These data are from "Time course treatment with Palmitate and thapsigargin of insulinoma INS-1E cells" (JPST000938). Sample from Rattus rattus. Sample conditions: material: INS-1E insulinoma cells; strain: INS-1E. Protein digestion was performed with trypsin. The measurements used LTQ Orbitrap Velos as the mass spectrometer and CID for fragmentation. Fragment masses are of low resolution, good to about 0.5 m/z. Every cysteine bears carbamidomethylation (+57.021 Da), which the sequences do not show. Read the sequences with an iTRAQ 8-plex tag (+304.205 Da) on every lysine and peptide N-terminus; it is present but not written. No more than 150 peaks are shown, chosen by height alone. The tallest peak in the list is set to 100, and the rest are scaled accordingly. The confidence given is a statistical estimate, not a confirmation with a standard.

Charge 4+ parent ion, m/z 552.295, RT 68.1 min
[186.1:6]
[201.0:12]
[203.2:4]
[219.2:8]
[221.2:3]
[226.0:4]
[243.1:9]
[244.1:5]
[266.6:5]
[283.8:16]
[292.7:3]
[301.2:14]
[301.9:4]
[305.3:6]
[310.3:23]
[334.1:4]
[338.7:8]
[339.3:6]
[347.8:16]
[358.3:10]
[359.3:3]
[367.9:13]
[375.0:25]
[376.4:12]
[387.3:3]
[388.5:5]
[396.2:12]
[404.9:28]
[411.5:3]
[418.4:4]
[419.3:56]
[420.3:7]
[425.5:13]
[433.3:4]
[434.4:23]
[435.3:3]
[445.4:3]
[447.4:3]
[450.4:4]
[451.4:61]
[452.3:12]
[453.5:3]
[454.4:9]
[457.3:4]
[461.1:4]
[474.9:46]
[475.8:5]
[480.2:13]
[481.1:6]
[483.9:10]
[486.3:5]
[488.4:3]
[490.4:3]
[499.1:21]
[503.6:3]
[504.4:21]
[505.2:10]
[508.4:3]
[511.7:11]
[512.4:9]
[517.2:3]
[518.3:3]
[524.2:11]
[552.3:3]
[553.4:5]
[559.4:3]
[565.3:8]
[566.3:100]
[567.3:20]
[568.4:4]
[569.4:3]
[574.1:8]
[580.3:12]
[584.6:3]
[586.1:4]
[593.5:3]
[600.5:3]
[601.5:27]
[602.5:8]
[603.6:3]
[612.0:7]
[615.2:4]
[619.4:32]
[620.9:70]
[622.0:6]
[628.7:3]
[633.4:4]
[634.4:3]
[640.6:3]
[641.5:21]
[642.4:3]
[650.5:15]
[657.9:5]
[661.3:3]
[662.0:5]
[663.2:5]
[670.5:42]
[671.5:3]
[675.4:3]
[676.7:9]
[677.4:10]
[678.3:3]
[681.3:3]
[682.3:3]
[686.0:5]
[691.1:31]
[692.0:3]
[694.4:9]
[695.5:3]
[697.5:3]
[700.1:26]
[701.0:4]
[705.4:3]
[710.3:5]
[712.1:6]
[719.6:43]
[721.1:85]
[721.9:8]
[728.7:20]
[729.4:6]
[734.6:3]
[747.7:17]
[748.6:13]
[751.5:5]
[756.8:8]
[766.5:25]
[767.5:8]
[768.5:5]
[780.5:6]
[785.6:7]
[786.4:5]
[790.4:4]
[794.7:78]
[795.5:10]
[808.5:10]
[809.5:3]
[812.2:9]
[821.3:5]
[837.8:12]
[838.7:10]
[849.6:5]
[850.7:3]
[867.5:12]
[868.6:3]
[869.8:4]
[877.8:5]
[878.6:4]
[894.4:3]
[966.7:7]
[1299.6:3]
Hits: {"NISFTVW[Dioxidation]DVGGQDK": 0.90}
Molecular formula: C84[13C]14H152N24[15N]2O31 | Monoisotopic mass: 2205.1527 Da | Cleavages seen: 11 of 13 | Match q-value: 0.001 | Neutral mass: 2205.151 Da
Peak annotations: 451.4 [y1+]; 566.3 [y2+]; 283.8 [y2++]; 694.4 [y3+]; 347.8 [y3++]; 751.5 [y4+]; 376.4 [y4++]; 808.5 [y5+]; 404.9 [y5++]; 454.4 [y6++]; 620.9 [y8++]; 670.5 [y9++]; 721.1 [y10++]; 794.7 [y11++]; 419.3 [b1+]; 619.4 [b3+]; 766.5 [b4+]; 867.5 [b5+]; 966.7 [b6+]; 1299.6 [b8+]; 650.5 [b8++]; 700.1 [b9++]; 728.7 [b10++]; 677.4 [y3-NH3+]; 790.4 [y5-H2O+]; 601.5 [b3-H2O+]; 641.5 [b8-H2O++]; 691.1 [b9-H2O++]; 719.6 [b10-H2O++]; 504.4 [a2+]; 434.4 [b5++ or y1-NH3+]; 420.3 [b1+ isotope]; 452.3 [y1+ isotope]; 567.3 [y2+ isotope]; 678.3 [y3-NH3+ isotope]; 695.5 [y3+ isotope]; 767.5 [b4+ isotope]; 809.5 [y5+ isotope]; 868.6 [b5+ isotope]